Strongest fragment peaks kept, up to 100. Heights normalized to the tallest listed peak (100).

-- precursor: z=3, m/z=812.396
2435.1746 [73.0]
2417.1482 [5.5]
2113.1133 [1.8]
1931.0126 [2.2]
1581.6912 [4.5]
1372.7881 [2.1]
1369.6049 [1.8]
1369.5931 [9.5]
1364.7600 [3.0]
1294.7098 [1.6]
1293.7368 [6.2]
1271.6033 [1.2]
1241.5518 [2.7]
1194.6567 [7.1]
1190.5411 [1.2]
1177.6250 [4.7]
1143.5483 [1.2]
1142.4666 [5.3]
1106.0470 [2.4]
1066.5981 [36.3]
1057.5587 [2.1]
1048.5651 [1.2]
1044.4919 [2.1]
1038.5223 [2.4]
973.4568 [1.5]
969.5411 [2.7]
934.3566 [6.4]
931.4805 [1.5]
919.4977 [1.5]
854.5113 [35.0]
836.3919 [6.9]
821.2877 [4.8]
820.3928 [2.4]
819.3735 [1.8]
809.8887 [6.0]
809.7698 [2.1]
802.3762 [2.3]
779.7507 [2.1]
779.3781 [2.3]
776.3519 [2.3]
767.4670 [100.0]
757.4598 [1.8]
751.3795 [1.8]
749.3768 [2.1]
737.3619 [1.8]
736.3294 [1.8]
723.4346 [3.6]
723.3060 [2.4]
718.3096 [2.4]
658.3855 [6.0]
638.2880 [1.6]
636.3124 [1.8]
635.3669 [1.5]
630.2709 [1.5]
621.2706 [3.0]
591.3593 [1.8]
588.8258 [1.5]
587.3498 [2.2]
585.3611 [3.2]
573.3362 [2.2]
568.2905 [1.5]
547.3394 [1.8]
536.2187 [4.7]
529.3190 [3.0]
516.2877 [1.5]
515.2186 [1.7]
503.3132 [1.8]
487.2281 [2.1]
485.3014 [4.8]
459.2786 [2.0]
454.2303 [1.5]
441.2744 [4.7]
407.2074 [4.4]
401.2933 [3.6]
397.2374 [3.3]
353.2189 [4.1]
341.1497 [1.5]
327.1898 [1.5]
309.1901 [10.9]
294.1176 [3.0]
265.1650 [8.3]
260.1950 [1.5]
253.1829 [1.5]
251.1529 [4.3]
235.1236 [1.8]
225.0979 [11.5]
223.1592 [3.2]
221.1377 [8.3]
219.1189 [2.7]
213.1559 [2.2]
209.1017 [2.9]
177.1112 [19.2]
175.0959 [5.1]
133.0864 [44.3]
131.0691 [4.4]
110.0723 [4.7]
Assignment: SHS(ph)ISNDLHAVQPDPVAADILR [0.80] / SHSIS(ph)NDLHAVQPDPVAADILR [0.10]
Precursor neutral mass: 2434.166 Da
Ions assigned (first sequence): 110.0723 = imm. H; 225.0979 = b2; 294.1176 = b3-H3PO4; 341.1497 = int(QPD); 401.2933 = y3; 407.2074 = b4-H3PO4; 454.2303 = int(PVAAD); 487.2281 = b9-H3PO4++; 536.2187 = b9++; 587.3498 = y5; 588.8258 = y11-H2O++; 621.2706 = b11++; 636.3124 = b12-H3PO4++; 658.3855 = y6; 723.3060 = b7-H3PO4; 757.4598 = y7; 779.7507 = prec-H3PO4+++; 821.2877 = b7; 836.3919 = b8-H3PO4; 854.5113 = y8; 934.3566 = b8; 969.5411 = y9; 973.4568 = b9-H3PO4; 1044.4919 = b10-H3PO4; 1048.5651 = y10-H2O; 1066.5981 = y10; 1106.0470 = y20++; 1142.4666 = b10; 1143.5483 = b11-H3PO4; 1177.6250 = y11-NH3; 1194.6567 = y11; 1241.5518 = b11; 1271.6033 = b12-H3PO4; 1293.7368 = y12; 1364.7600 = y13; 1369.5931 = b12; 1581.6912 = b14; 1931.0126 = y18; 2113.1133 = y20-H3PO4; 2435.1746 = prec

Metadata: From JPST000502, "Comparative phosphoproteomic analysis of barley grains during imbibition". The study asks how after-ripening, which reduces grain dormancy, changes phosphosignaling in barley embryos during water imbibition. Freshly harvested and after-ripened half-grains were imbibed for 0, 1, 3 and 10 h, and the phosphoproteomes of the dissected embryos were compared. Conditions of this sample: organism: Hordeum vulgare; strain: Golden Promise; material: embryo; extract: phosphopeptide enrichment (HAMMOC, titania). The digestion used trypsin. The mass spectrometer was TripleTOF 5600.